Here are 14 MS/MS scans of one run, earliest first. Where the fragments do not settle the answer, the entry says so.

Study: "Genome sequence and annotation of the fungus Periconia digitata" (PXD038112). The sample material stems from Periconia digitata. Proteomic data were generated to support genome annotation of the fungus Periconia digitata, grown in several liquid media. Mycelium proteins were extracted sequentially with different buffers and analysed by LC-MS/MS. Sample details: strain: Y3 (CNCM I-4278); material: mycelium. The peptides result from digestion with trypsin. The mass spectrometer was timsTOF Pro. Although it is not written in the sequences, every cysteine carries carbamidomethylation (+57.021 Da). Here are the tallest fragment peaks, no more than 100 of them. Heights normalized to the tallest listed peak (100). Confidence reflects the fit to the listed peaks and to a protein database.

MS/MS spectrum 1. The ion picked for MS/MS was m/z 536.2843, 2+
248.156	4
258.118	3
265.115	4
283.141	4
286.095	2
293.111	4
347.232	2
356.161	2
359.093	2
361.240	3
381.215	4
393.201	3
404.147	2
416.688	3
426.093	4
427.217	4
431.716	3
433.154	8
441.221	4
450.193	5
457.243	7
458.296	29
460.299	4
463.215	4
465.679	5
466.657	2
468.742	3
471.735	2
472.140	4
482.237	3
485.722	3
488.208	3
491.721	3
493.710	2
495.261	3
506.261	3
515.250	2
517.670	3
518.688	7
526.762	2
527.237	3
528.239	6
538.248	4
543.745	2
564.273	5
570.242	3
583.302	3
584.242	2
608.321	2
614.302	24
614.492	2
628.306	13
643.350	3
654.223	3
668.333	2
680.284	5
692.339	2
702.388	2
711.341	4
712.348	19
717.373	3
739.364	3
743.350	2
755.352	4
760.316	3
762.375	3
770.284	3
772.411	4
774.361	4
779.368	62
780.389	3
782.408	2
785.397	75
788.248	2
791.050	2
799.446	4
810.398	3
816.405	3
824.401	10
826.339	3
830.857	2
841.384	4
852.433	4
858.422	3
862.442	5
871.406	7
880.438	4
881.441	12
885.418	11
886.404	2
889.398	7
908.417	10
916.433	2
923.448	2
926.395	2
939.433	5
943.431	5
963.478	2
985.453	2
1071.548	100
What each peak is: y2 +TK at 248.156, y3 +L at 361.240, y4 +P at 458.296, y7 +PDD at 785.397, y7^2+ at 393.201, y8^2+ +K at 457.243, b7 at 711.341, b7^2+ at 356.161, b8 +L at 824.401, b9-NH3 at 908.417
Matches:
* TGKPDDPLTK (confidence 90%)

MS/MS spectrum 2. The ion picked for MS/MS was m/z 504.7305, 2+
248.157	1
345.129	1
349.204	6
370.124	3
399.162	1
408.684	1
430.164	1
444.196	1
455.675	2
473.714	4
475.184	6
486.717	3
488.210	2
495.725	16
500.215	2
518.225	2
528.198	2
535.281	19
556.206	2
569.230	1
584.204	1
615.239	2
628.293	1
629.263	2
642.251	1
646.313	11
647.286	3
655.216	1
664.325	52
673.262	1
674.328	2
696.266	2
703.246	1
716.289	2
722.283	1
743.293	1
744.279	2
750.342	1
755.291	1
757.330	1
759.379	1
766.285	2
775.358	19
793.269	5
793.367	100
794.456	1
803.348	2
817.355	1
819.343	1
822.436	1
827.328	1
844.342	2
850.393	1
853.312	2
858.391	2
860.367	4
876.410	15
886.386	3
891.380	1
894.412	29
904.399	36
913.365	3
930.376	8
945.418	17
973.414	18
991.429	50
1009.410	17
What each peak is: y2 +TK at 248.157, y3 +T at 349.204, y4 +W at 535.281, y5 +E at 664.325, y6 +E at 793.367, y7 +T at 894.412, y5-H2O at 646.313, y6-H2O at 775.358, y7-H2O at 876.410, b5-H2O at 642.251, b6-H2O at 743.293, b6-NH3 at 744.279, b7-H2O at 844.342, parent-H2O^2+ at 495.725
Matches:
* NTEEWTTK (confidence 99%)

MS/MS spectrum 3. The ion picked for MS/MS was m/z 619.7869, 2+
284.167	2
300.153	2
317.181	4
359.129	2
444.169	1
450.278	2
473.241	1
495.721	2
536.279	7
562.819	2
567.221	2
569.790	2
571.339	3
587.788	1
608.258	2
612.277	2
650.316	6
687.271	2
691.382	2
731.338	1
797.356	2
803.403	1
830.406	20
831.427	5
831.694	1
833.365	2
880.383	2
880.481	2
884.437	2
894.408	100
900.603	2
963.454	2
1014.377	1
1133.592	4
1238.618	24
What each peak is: y4 at 536.279, y5 +N at 650.316, y6 +M(ox) at 797.356, y7 +P at 894.408
Matches:
* SSGIPM(ox)NPTYR (confidence 90%)

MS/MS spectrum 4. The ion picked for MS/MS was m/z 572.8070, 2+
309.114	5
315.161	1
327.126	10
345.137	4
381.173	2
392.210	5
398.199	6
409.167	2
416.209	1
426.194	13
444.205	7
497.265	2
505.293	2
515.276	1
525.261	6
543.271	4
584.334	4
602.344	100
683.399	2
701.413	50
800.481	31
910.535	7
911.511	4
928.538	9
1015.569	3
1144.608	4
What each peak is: y4 at 392.210, y5 +I at 505.293, y6 +P at 602.344, y7 +V at 701.413, y8 +V at 800.481, y9 +Q at 928.538, y10 +S at 1015.569, b3 +ESQ at 345.137, b4 +V at 444.205, b5 +V at 543.271, y6-H2O at 584.334, y7-H2O at 683.399, y9-H2O at 910.535, y9-NH3 at 911.511, b3-H2O at 327.126, b4-H2O at 426.194, b5-H2O at 525.261, a4 at 416.209, a5 at 515.276, parent at 1144.608, internal SQV at 315.161
Matches:
* ESQVVPIGTSK (confidence 99%)

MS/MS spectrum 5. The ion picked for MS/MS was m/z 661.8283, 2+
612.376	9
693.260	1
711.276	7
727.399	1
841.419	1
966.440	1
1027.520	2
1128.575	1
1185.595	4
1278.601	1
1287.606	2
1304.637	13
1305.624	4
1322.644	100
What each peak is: y5 at 612.376, y6 +D at 727.399, y8 +WN at 1027.520, y9 +T at 1128.575, y10 +G at 1185.595, b6 at 711.276, b6-H2O at 693.260, parent at 1322.644
Matches:
* HGTWNDPVIQR (confidence 99%)

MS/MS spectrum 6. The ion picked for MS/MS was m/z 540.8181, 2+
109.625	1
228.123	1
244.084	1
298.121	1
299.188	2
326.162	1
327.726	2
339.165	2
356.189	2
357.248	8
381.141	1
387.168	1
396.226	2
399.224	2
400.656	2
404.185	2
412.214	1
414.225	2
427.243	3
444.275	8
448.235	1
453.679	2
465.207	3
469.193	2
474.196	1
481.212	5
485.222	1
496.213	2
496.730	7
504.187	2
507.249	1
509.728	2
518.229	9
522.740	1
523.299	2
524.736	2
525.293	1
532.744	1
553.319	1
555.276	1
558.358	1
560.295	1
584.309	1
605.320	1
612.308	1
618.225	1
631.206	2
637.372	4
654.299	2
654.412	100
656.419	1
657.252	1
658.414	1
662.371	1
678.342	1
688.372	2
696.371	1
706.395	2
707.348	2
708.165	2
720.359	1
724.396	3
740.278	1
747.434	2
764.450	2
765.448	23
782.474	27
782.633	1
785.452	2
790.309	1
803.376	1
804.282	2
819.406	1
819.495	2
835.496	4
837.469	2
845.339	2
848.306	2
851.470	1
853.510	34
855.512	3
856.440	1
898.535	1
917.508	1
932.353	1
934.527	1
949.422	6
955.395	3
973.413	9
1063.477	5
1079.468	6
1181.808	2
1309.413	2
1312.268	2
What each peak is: y3 +PIK at 357.248, y4 +S at 444.275, y6 +PI at 654.412, y7 +Q at 782.474, y8 +A at 853.510, b7 at 637.372, b8 +S at 724.396, b10 +PI at 934.527, y7-NH3 at 765.448, y8-H2O at 835.496, b6-NH3 at 507.249, b8-H2O at 706.395, b10-NH3 at 917.508
Matches:
* GGIAQPISPIK (confidence 99%)

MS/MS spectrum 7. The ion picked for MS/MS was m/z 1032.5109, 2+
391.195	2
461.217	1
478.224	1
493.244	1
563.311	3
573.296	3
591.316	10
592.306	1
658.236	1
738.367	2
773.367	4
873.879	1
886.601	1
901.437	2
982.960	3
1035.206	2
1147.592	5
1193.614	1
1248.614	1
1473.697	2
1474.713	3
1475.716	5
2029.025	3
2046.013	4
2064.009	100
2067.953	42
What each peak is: y7 at 773.367, y12 at 1248.614, y14 +PQ at 1473.697, y17^2+ +QSI at 901.437, y18^2+ +Y at 982.960, b3 +VYQ at 391.195, b4 +S at 478.224, b5 +I at 591.316, b5-H2O at 573.296, a5 at 563.311, parent at 2064.009, y14 iso1 at 1474.713, y14 iso2 at 1475.716
Matches:
* VYQSIPQSTTSVVEDGTPR (confidence 90%)

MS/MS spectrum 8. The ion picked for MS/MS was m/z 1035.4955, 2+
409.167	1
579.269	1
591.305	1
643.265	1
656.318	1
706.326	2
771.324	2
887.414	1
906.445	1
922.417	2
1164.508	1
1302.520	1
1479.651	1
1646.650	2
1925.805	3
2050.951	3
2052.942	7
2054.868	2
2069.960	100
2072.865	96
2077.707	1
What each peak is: y5 at 579.269, y8 +NTQ at 922.417, y10 +QN at 1164.508, y13 +DSL at 1479.651, b6 at 591.305, b7 +D at 706.326, b9 +SL at 906.445, parent at 2069.960
Matches:
* FSSGLVDSLQNNTQTDSTR (confidence 60%)
* anything else (confidence 40%)

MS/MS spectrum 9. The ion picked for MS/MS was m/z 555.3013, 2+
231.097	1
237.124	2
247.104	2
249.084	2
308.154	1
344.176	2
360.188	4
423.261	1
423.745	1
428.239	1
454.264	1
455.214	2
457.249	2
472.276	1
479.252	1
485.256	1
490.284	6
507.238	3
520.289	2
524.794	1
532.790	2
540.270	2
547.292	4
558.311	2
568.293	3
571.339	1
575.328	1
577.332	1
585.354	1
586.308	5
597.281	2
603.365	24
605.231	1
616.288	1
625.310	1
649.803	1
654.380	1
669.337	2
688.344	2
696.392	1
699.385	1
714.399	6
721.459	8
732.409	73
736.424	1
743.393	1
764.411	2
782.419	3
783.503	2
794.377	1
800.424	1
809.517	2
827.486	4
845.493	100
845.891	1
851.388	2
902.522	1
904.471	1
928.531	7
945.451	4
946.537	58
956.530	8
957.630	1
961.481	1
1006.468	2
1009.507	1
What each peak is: y4 at 490.284, y5 +L at 603.365, y6 +E at 732.409, y7 +I at 845.493, y8 +T at 946.537, b4 at 507.238, y4-H2O at 472.276, y5-H2O at 585.354, y6-H2O at 714.399, y7-H2O at 827.486, y8-H2O at 928.531, b2-H2O at 247.104, b3-H2O at 360.188, a2 at 237.124, internal ET at 231.097, internal IELE at 485.256
Matches:
* YTIELETLK (confidence 99%)

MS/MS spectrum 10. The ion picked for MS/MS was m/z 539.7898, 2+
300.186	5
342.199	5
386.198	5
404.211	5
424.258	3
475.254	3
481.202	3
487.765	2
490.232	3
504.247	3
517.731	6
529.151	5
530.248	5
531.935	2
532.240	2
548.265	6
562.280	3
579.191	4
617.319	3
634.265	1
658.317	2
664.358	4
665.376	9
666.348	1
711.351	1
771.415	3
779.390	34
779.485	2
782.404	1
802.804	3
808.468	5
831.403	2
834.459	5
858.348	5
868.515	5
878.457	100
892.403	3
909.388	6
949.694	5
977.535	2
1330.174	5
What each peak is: y3 +QEK at 404.211, y5 +FL at 664.358, y6 +D at 779.390, y7 +V at 878.457, y8 +V at 977.535, b3 +TVV at 300.186, b5 +DF at 562.280, y3-H2O at 386.198, internal VDFL at 475.254
Matches:
* TVVDFLQEK (confidence 99%)

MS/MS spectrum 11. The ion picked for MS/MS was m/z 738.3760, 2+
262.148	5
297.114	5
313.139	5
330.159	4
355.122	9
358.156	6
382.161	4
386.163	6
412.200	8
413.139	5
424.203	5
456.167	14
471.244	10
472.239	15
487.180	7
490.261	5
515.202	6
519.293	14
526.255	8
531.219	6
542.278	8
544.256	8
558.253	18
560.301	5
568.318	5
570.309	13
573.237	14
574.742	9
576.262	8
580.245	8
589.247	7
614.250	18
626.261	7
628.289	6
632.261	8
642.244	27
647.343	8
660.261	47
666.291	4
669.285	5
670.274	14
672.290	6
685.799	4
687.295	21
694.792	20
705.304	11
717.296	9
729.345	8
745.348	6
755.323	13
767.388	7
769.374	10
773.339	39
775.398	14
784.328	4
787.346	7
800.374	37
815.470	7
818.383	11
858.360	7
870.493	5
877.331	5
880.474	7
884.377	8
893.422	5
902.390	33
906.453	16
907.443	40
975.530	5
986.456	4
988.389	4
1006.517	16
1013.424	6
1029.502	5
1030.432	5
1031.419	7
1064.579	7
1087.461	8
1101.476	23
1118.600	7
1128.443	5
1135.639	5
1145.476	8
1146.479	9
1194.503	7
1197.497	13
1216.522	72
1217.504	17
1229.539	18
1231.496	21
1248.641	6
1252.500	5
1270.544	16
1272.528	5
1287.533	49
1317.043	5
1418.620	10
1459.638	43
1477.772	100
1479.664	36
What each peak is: y2 +SR at 262.148, y5 +ASV at 519.293, y6 +Q at 647.343, y7 +Q at 775.398, y8 +M at 906.453, y10 +LV at 1118.600, b3 +DIE at 358.156, b4 +L at 471.244, b5 +V at 570.309, a3 at 330.159
Matches:
* DIELVMQQASVSR (confidence 90%)

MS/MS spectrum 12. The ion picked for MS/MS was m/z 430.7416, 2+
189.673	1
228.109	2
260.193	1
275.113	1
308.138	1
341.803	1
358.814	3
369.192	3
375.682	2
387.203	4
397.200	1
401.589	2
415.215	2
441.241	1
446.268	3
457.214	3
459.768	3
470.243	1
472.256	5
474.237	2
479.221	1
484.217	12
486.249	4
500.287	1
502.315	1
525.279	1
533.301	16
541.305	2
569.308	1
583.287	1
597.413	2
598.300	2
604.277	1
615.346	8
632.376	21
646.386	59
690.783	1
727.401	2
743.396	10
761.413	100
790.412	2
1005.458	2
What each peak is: y2 +IK at 260.193, y3 +W at 446.268, y4 +S at 533.301, y5 +L at 646.386, y6 +D at 761.413, b4 at 415.215, y6-H2O at 743.396, b4-H2O at 397.200, b5-H2O at 583.287
Matches:
* VDLSWIK (confidence 99%)

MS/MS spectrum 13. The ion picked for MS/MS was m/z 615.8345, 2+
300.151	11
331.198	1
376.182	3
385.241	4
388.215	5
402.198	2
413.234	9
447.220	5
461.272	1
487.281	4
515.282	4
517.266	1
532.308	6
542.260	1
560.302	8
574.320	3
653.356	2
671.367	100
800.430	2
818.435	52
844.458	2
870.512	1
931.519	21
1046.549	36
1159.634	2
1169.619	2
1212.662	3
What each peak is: y3 +PSK at 331.198, y4 +G at 388.215, y5 +V at 487.281, y6 +S at 574.320, y7 +P at 671.367, y8 +F at 818.435, y9 +L at 931.519, y10 +D at 1046.549, y11 +L at 1159.634, b3 +ALD at 300.151, b4 +L at 413.234, b5 +F at 560.302, y7-H2O at 653.356, y8-H2O at 800.430, a4 at 385.241, a5 at 532.308, internal DLF at 376.182
Matches:
* ALDLFPSVGPSK (confidence 99%)

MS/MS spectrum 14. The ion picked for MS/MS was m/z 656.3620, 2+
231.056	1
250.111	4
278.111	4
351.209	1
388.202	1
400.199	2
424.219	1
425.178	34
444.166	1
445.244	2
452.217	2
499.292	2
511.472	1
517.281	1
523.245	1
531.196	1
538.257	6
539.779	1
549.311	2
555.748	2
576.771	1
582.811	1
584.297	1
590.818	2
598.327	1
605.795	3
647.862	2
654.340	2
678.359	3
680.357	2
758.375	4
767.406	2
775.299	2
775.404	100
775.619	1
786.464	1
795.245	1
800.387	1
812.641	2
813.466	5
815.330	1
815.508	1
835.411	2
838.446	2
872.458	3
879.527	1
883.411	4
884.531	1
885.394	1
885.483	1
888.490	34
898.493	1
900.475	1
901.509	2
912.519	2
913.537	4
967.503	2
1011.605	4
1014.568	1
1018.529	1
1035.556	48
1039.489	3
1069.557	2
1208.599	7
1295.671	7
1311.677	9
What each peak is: y7 at 813.466, y8 +V at 912.519, y9 +V at 1011.605, b3 +NWV at 400.199, b5 +VV at 598.327, b10^2+ at 590.818, parent-NH3^2+ at 647.862
Matches:
* NWVVVKPEDIL (confidence 90%)
Further peaks fit a co-eluting peptide: NYFLPEFLNR (2+), giving b2 at 278.111, b3 at 425.178, y4 at 549.311, y6 at 775.404, y7 at 888.490, y8 at 1035.556